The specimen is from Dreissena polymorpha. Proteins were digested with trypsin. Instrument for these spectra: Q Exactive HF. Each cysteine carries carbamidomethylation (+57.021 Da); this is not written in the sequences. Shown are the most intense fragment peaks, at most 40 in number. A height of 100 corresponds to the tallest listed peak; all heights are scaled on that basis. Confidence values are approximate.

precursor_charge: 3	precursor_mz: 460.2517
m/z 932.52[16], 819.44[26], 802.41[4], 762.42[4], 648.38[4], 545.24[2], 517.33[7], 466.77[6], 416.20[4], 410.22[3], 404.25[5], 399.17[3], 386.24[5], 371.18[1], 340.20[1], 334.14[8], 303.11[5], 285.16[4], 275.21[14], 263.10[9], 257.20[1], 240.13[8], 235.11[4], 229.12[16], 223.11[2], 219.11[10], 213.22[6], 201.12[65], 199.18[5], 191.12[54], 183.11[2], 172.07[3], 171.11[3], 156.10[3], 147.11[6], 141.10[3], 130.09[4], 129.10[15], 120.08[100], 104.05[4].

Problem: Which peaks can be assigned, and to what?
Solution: 104.05 -> imm M, 120.08 -> imm F, 129.10 -> y_1-H2O, 130.09 -> y_1-NH3, 147.11 -> y_1, 171.11 -> int(LG), 172.07 -> int(GN), 191.12 -> a_2, 201.12 -> int(DI-CO), 219.11 -> b_2, 229.12 -> int(DI), 235.11 -> int(FD-CO), 257.20 -> y_2-H2O, 263.10 -> int(FD), 275.21 -> y_2, 285.16 -> int(LGN), 303.11 -> int(GNM), 334.14 -> b_3, 386.24 -> y_3-H2O, 404.25 -> y_3, 410.22 -> y_7^2+, 416.20 -> int(LGNM), 466.77 -> y_8^2+, 517.33 -> y_4, 648.38 -> y_5, 762.42 -> y_6, 802.41 -> y_7-NH3, 819.44 -> y_7, 932.52 -> y_8

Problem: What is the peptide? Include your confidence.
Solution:
1) AFDILGNMLEKK (0.99)

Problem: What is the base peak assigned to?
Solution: m/z 120.08 = imm F; the immonium ion of phenylalanine.

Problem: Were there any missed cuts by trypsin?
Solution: 1, namely after K11.

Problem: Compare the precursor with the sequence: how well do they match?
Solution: The m/z should be 460.2515 in theory, so the error is +0.5 ppm.